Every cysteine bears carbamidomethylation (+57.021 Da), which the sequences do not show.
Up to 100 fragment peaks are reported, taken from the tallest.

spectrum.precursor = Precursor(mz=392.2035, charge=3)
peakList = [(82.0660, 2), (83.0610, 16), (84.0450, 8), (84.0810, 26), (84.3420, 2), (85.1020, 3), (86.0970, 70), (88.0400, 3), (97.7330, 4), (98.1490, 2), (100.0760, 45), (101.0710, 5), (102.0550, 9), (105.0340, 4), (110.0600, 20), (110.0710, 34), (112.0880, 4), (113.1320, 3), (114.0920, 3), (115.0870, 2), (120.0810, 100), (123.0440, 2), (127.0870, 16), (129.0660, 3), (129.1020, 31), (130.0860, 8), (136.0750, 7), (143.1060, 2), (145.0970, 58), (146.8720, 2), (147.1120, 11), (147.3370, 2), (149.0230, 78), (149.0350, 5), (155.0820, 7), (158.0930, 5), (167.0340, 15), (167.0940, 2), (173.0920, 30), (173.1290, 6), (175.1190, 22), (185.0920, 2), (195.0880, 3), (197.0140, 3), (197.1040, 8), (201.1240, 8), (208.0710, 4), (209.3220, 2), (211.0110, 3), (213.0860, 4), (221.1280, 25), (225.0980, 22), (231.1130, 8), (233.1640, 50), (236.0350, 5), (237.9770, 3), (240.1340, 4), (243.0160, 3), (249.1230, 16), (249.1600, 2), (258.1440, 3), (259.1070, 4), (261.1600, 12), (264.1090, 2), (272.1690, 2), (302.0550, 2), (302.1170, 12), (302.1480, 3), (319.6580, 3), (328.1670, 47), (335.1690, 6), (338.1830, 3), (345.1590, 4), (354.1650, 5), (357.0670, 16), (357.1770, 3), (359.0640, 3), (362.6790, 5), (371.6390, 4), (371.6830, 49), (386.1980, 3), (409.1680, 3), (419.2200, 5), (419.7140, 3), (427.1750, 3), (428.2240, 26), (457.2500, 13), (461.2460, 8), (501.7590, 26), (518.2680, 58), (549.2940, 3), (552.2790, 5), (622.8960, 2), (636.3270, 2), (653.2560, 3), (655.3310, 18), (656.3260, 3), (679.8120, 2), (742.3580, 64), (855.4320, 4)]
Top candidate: ATFISHGNTAR 0.99
PTMs: none | Chemical formula: C50H79N17O16 | Calculated monoisotopic mass: 1173.5891 Da | Explained intensity: 63% | Bond coverage: 8 of 10 | Neutral mass: 1173.589 Da
Labelled peaks: 175.1190 [y1], 461.2460 [y4], 518.2680 [y5], 655.3310 [y6], 328.1670 [y6++], 742.3580 [y7], 371.6830 [y7++], 428.2240 [y8++], 501.7590 [y9++], 552.2790 [y10++], 173.0920 [b2], 158.0930 [y1-NH3], 362.6790 [y7-H2O++], 419.2200 [y8-H2O++], 419.7140 [y8-NH3++], 155.0820 [b2-H2O], 302.1480 [b3-H2O], 145.0970 [a2], 386.1980 [prec-H2O+++], 167.0940 [int. HG-CO], 173.1290 [int. IS-CO], 195.0880 [int. HG], 197.1040 [int. SH-CO], 201.1240 [int. IS], 221.1280 [int. TF-CO], 225.0980 [int. SH], 231.1130 [int. TF-H2O], 233.1640 [int. FI-CO], 249.1230 [int. TF], 261.1600 [int. FI], 338.1830 [int. ISH], 86.0970 [imm. L/I], 110.0710 [imm. H], 112.0880 [imm. R-NH3], 120.0810 [imm. F]

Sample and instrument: The sample is from Arabidopsis thaliana. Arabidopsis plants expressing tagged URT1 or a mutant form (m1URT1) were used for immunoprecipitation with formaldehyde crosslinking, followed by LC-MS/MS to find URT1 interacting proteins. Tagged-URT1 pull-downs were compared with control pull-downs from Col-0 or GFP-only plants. The proteins were cleaved with trypsin.